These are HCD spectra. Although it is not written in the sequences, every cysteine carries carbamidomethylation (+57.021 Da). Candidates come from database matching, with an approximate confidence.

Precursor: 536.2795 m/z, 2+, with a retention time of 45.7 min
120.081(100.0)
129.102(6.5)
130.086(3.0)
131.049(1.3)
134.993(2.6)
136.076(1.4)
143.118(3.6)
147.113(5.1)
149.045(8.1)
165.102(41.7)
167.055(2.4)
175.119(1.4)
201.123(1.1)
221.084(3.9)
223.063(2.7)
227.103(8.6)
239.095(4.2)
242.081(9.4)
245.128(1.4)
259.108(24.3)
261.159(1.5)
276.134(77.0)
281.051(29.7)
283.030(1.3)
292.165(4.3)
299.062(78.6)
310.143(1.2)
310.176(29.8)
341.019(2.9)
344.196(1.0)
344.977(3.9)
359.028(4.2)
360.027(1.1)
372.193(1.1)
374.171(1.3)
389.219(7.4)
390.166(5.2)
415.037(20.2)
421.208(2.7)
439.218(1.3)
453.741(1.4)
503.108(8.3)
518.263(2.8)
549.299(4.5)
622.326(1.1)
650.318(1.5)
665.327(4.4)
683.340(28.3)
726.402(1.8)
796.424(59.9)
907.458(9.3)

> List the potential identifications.
1. FQIFPEYK (prob. 99%)

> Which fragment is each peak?
  120.08 F immonium
  129.10 y1-H2O
  130.09 y1-NH3
  136.08 Y immonium
  147.11 y1
  227.10 int(PE)
  245.13 int(FP)
  259.11 b2-NH3
  261.16 int(IF)
  276.13 b2
  292.17 y2-H2O
  310.18 y2
  372.19 b3-NH3
  374.17 int(FPE)
  389.22 b3
  390.17 int(PEY)
  421.21 y3-H2O
  439.22 y3
  453.74 y7-H2O(2+)
  518.26 y4-H2O
  665.33 y5-H2O
  683.34 y5
  796.42 y6
  907.46 y7-NH3